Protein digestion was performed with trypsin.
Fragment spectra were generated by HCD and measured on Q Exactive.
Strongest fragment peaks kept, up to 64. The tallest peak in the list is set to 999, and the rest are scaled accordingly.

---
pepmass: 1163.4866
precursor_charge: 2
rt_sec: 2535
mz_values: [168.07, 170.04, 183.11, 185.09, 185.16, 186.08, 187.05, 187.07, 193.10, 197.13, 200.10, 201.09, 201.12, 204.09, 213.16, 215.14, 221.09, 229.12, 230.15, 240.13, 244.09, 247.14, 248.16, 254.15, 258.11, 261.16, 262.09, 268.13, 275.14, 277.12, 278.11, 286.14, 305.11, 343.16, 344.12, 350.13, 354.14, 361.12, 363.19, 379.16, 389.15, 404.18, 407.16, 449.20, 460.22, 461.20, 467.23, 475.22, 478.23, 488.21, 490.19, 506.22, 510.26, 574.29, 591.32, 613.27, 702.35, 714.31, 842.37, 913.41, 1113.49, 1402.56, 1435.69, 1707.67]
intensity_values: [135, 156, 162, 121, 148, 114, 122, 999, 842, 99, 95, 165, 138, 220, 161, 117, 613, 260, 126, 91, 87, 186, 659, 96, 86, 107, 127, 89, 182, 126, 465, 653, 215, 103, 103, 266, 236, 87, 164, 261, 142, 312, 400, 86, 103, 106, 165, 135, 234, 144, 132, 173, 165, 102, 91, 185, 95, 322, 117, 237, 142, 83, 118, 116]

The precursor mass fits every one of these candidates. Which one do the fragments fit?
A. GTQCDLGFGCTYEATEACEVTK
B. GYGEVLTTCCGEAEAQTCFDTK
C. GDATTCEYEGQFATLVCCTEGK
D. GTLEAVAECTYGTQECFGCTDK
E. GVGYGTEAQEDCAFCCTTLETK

Answer: B
Count of matched b and y ions: 1 for A, 14 for B, 1 for C, 1 for D and 1 for E.

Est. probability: 0.99
Marked peaks: 193.10 a2, 221.09 b2, 230.15 y2-H2O, 248.16 y2, 258.11 internal-GEA, 268.13 internal-GEV-H2O, 278.11 b3, 286.14 internal-GEV, 350.13 internal-YGE, 361.12 internal-CGEA, 363.19 y3, 379.16 a4, 389.15 b4-H2O, 407.16 b4, 449.20 internal-YGEV, 478.23 a5, 488.21 b5-H2O, 506.22 b5, 510.26 y4, 613.27 y5, 702.35 b7-H2O, 714.31 y6, 842.37 y7, 913.41 y8, 1113.49 y10, 1402.56 y13, 1707.67 y16